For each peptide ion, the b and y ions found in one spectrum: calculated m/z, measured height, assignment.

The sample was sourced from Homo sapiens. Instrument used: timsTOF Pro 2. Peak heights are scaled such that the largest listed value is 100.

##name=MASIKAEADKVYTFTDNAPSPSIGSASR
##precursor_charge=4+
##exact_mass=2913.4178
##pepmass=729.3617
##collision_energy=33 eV
|| mass/charge || RelativeIntensity || Annotation ||
|| 1163.06 || 57 || b22++ ||
|| 1045.53 || 49 || b10 ||
|| 935.45 || 100 || y18++ ||
|| 886.43 || 32 || b16++ ||
|| 731.38 || 77 || b7 ||
|| 590.33 || 51 || y6 ||
|| 572.29 || 39 || y12++ ||
|| 523.27 || 49 || b10++ ||
|| 477.24 || 68 || y5 ||
|| 459.22 || 41 || b9++ ||
END

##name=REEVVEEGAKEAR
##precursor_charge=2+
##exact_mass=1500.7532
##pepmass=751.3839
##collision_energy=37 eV
|| mass/charge || RelativeIntensity || Annotation ||
|| 1345.66 || 42 || y12 ||
|| 1327.65 || 68 || b12 ||
|| 1256.61 || 53 || b11 ||
|| 1087.57 || 84 || y10 ||
|| 999.47 || 34 || b9 ||
|| 871.42 || 55 || b7 ||
|| 760.39 || 88 || y7 ||
|| 742.37 || 62 || b6 ||
|| 631.35 || 69 || y6 ||
|| 415.19 || 100 || b3 ||
END

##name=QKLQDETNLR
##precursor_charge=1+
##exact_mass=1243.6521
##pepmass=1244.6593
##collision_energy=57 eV
|| mass/charge || RelativeIntensity || Annotation ||
|| 1116.60 || 24 || y9 ||
|| 1070.55 || 23 || b9 ||
|| 988.51 || 40 || y8 ||
|| 957.46 || 58 || b8 ||
|| 747.36 || 61 || y6 ||
|| 632.34 || 62 || y5 ||
|| 613.33 || 100 || b5 ||
|| 503.29 || 53 || y4 ||
END

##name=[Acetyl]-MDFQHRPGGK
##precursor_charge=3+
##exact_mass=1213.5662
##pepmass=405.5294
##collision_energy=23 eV
|| mass/charge || RelativeIntensity || Annotation ||
|| 926.50 || 22 || y8 ||
|| 857.37 || 17 || b6 ||
|| 779.43 || 21 || y7 ||
|| 651.37 || 71 || y6 ||
|| 521.26 || 100 || y9++ ||
|| 514.31 || 33 || y5 ||
|| 477.72 || 26 || b7++ ||
|| 463.75 || 63 || y8++ ||
|| 436.15 || 6 || b3 ||
|| 429.19 || 19 || b6++ ||
|| 390.22 || 30 || y7++ ||
|| 358.21 || 28 || y4 ||
|| 326.19 || 19 || y6++ ||
|| 289.09 || 21 || b2 ||
|| 261.16 || 29 || y3 ||
|| 204.13 || 16 || y2 ||
END

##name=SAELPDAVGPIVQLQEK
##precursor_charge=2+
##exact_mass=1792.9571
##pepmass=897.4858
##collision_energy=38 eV
|| mass/charge || RelativeIntensity || Annotation ||
|| 1393.77 || 50 || y13 ||
|| 1390.76 || 3 || b14 ||
|| 1296.72 || 15 || y12 ||
|| 1277.67 || 4 || b13 ||
|| 1181.69 || 7 || y11 ||
|| 1149.61 || 19 || b12 ||
|| 1110.65 || 16 || y10 ||
|| 1050.55 || 9 || b11 ||
|| 1011.58 || 97 || y9 ||
|| 954.56 || 33 || y8 ||
|| 840.41 || 24 || b9 ||
|| 783.39 || 76 || b8 ||
|| 744.43 || 24 || y6 ||
|| 684.32 || 50 || b7 ||
|| 645.36 || 21 || y5 ||
|| 613.28 || 16 || b6 ||
|| 517.30 || 19 || y4 ||
|| 498.26 || 24 || b5 ||
|| 404.21 || 33 || y3 ||
|| 401.20 || 100 || b4 ||
|| 288.12 || 64 || b3 ||
|| 276.16 || 18 || y2 ||
END

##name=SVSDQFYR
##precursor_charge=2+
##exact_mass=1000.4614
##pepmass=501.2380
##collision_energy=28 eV
|| mass/charge || RelativeIntensity || Annotation ||
|| 914.44 || 1 || y7 ||
|| 827.36 || 2 || b7 ||
|| 815.37 || 100 || y6 ||
|| 728.34 || 12 || y5 ||
|| 613.31 || 10 || y4 ||
|| 485.25 || 8 || y3 ||
|| 389.17 || 3 || b4 ||
|| 338.18 || 3 || y2 ||
END

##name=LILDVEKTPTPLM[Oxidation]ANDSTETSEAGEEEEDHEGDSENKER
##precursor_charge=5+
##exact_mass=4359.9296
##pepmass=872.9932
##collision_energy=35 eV
|| mass/charge || RelativeIntensity || Annotation ||
|| 1521.09 || 37 || y27++ ||
|| 1447.57 || 10 || y26++ ||
|| 1201.59 || 34 || b22++ ||
|| 1138.95 || 51 || y20++ ||
|| 1110.64 || 12 || b10 ||
|| 1093.55 || 33 || b20++ ||
|| 1088.43 || 35 || y19++ ||
|| 1063.47 || 37 || y9 ||
|| 1044.91 || 40 || y18++ ||
|| 1043.02 || 55 || b19++ ||
|| 980.39 || 100 || y17++ ||
|| 978.50 || 31 || b18++ ||
|| 944.88 || 95 || y16++ ||
|| 927.98 || 66 || b17++ ||
|| 916.36 || 68 || y15++ ||
|| 912.54 || 22 || b8 ||
|| 884.46 || 33 || b16++ ||
|| 851.84 || 68 || y14++ ||
|| 826.95 || 50 || b15++ ||
|| 787.32 || 42 || y13++ ||
|| 769.93 || 48 || b14++ ||
|| 762.37 || 33 || y6 ||
|| 734.41 || 43 || b13++ ||
|| 683.40 || 57 || b6 ||
|| 660.89 || 63 || b12++ ||
|| 604.35 || 36 || b11++ ||
|| 555.82 || 52 || b10++ ||
|| 554.35 || 39 || b5 ||
|| 455.29 || 58 || b4 ||
|| 340.26 || 36 || b3 ||
|| 227.18 || 49 || b2 ||
END

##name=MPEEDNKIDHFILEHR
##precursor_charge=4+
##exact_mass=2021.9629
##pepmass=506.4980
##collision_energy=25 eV
|| mass/charge || RelativeIntensity || Annotation ||
|| 1066.54 || 52 || y8 ||
|| 951.52 || 12 || y7 ||
|| 897.94 || 30 || y14++ ||
|| 856.40 || 38 || b14++ ||
|| 833.42 || 67 || y13++ ||
|| 814.46 || 50 || y6 ||
|| 791.88 || 79 || b13++ ||
|| 678.80 || 86 || b11++ ||
|| 667.39 || 92 || y5 ||
|| 605.26 || 63 || b10++ ||
|| 602.21 || 58 || b5 ||
|| 590.32 || 83 || y9++ ||
|| 554.30 || 87 || y4 ||
|| 533.78 || 100 || y8++ ||
|| 487.19 || 57 || b4 ||
|| 441.22 || 82 || y3 ||
END

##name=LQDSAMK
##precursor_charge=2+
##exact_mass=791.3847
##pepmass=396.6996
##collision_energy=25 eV
|| mass/charge || RelativeIntensity || Annotation ||
|| 679.31 || 63 || y6 ||
|| 646.29 || 18 || b6 ||
|| 551.25 || 100 || y5 ||
|| 515.25 || 23 || b5 ||
|| 436.22 || 30 || y4 ||
|| 357.18 || 40 || b3 ||
|| 349.19 || 25 || y3 ||
|| 278.15 || 26 || y2 ||
|| 242.15 || 17 || b2 ||
END

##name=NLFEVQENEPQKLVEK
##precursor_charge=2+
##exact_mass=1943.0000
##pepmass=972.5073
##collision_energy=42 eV
|| mass/charge || RelativeIntensity || Annotation ||
|| 1569.81 || 44 || y13 ||
|| 1569.79 || 13 || b13 ||
|| 1456.71 || 13 || b12 ||
|| 1213.64 || 58 || y10 ||
|| 1084.60 || 13 || y9 ||
|| 974.46 || 90 || b8 ||
|| 970.56 || 69 || y8 ||
|| 860.41 || 62 || b7 ||
|| 841.51 || 91 || y7 ||
|| 731.37 || 74 || b6 ||
|| 616.40 || 45 || y5 ||
|| 603.31 || 69 || b5 ||
|| 504.25 || 92 || b4 ||
|| 488.31 || 99 || y4 ||
|| 375.22 || 69 || y3 ||
|| 375.20 || 100 || b3 ||
|| 276.16 || 74 || y2 ||
END